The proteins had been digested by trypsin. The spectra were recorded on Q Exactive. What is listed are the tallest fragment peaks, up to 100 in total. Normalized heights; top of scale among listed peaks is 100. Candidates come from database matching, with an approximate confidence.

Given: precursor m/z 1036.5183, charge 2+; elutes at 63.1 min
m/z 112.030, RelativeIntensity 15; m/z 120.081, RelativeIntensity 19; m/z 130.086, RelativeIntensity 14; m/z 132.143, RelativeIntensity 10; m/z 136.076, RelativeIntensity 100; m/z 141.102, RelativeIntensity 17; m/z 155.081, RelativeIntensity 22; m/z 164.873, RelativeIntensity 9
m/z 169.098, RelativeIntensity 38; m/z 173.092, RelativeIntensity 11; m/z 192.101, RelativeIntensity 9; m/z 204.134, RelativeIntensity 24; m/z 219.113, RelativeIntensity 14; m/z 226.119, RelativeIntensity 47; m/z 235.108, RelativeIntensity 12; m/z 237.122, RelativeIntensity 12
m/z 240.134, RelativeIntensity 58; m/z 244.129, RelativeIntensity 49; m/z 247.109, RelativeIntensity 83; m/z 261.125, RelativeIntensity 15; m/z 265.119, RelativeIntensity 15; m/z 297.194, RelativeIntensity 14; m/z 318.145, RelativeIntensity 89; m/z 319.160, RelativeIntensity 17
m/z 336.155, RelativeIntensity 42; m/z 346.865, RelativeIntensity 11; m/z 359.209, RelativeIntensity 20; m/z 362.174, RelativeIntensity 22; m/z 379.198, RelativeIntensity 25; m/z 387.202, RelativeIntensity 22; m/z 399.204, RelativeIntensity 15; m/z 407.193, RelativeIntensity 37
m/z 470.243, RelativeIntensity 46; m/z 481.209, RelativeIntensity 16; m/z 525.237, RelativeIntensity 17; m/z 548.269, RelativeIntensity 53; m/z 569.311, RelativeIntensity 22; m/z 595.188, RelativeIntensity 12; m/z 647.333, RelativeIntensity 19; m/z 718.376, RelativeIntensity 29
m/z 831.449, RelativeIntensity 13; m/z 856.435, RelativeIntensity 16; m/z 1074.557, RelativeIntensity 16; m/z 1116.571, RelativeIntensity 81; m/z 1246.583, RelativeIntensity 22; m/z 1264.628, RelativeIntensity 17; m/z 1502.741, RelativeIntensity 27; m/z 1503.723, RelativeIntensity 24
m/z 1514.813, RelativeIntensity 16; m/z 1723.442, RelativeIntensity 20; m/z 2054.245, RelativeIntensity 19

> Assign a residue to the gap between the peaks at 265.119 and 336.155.
The match is alanine (A): gap 71.036, residue mass 71.037.

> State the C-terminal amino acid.
Lysine, symbol K.

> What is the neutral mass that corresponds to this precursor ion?
The expression (m/z − 1.00728) × 2 evaluates to 2071.022 Da.

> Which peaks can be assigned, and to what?
120.081 = F immonium, 130.086 = y1-17, 136.076 = Y immonium, 141.102 = PA-28 internal, 155.081 = PG internal, 169.098 = PA internal, 173.092 = TA internal, 204.134 = y2, 219.113 = AF internal, 226.119 = TAA-18 internal, 235.108 = AY internal, 237.122 = a2, 240.134 = PAA internal, 244.129 = TAA internal, 247.109 = b2-18, 261.125 = YP internal, 265.119 = b2, 318.145 = b3-18, 319.160 = y3, 336.155 = b3, 379.198 = a4, 387.202 = PAAF internal, 399.204 = PGML internal, 407.193 = b4, 470.243 = PGMLA internal, 548.269 = y6, 569.311 = PGMLAV internal, 647.333 = y7, 718.376 = y8, 831.449 = y9, 1116.571 = y12

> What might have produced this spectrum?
{"YTAAYPAAFPGMLAVGATN[Deamidated]GK": "98%"}

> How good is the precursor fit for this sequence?
Taking 1036.5115 as the calculated m/z, the error equals +6.6 ppm.

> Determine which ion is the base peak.
Peak m/z 136.076 -> Y immonium: the immonium ion of tyrosine.